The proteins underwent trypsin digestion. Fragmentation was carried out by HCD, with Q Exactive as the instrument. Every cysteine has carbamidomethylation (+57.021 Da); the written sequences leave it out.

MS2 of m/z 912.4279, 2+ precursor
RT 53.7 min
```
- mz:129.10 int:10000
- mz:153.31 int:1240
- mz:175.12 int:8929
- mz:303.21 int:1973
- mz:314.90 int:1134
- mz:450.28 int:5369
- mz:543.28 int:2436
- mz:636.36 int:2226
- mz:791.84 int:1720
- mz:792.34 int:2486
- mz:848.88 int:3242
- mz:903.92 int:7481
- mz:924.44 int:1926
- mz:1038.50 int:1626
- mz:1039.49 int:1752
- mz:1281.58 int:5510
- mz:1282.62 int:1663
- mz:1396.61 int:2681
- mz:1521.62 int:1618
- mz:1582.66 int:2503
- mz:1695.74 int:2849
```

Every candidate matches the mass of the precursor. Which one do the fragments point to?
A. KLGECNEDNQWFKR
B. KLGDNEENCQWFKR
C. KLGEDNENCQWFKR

Final answer: C, KLGEDNENCQWFKR. Number of matched b and y ions: 9 for A, 10 for B and 13 for C.

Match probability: 0.99
Annotated peaks: 175.12 (y1), 903.92 (parent-NH3++), 1281.58 (y9), 450.28 (y3), 1695.74 (y13), 1396.61 (y10), 1582.66 (y12), 792.34 (y12++ isotope), 543.28 (b5), 636.36 (y4), 303.21 (y2), 924.44 (y6), 791.84 (y12++), 1038.50 (y7), 1521.62 (b12)